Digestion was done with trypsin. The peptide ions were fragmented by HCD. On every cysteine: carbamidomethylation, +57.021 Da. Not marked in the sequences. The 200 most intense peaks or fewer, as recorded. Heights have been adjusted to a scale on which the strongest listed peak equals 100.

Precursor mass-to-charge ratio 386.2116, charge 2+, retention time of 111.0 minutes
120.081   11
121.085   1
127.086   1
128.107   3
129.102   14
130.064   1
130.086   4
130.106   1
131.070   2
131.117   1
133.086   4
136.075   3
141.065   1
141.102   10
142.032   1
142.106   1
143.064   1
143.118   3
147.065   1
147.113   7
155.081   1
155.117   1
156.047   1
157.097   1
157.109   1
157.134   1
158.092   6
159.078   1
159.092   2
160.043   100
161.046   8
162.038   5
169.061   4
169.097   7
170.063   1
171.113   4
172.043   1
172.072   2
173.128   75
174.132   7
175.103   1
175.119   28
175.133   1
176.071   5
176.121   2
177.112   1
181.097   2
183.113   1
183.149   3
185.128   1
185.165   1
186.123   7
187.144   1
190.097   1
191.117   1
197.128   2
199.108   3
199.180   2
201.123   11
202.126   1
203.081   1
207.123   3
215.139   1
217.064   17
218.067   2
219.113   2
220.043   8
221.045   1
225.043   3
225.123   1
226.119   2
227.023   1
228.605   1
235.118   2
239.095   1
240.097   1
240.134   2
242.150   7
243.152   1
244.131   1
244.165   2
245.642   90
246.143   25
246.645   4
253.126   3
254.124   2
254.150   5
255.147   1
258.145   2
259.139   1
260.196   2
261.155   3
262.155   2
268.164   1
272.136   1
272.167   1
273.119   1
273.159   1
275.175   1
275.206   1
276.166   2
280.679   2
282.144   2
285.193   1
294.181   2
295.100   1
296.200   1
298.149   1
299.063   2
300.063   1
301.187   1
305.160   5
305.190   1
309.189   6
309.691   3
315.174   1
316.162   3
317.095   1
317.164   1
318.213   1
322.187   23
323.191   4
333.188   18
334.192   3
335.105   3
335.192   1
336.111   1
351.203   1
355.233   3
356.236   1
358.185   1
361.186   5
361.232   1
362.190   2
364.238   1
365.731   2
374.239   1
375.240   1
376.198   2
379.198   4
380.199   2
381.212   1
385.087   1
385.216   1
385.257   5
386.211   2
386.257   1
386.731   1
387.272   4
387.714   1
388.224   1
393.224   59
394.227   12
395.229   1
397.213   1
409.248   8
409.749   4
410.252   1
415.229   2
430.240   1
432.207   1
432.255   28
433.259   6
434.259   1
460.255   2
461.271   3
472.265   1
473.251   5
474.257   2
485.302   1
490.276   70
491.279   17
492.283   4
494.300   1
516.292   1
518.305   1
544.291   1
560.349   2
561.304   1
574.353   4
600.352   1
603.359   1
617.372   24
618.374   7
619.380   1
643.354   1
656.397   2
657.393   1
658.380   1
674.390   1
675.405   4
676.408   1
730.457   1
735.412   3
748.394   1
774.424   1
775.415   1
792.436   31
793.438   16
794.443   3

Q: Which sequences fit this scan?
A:
1) [-17.0265]-QGLPAFR (0.99)

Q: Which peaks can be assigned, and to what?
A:
- 120.081: imm(F)
- 121.085: imm(F) isotope
- 141.065: a2+
- 157.109: y1-H2O+
- 158.092: y1-NH3+
- 169.061: b2+
- 170.063: b2+ isotope
- 175.119: y1+
- 176.121: y1+ isotope
- 245.642: y4++
- 246.143: y4++ isotope
- 246.645: y4++ 2nd isotope
- 254.150: a3+
- 268.164: GLP internal
- 282.144: b3+
- 305.160: y2-NH3+
- 316.162: PAF internal
- 317.164: PAF internal isotope
- 322.187: y2+
- 323.191: y2+ isotope
- 351.203: a4+
- 361.186: b4-H2O+
- 362.190: b4-H2O+ isotope
- 376.198: y3-NH3+
- 379.198: b4+
- 380.199: b4+ isotope
- 386.211: prec++
- 393.224: y3+
- 394.227: y3+ isotope
- 395.229: y3+ 2nd isotope
- 472.265: y4-H2O+
- 473.251: y4-NH3+
- 474.257: y4-NH3+ isotope
- 490.276: y4+
- 491.279: y4+ isotope
- 492.283: y4+ 2nd isotope
- 603.359: y5+
- 643.354: y6-NH3+

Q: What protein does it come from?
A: Cartilage-associated protein (CRTAP, O75718), residues 124 to 130 (not unique: other genes encoding it, 1).

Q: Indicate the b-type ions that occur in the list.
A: b2, b3 and b4.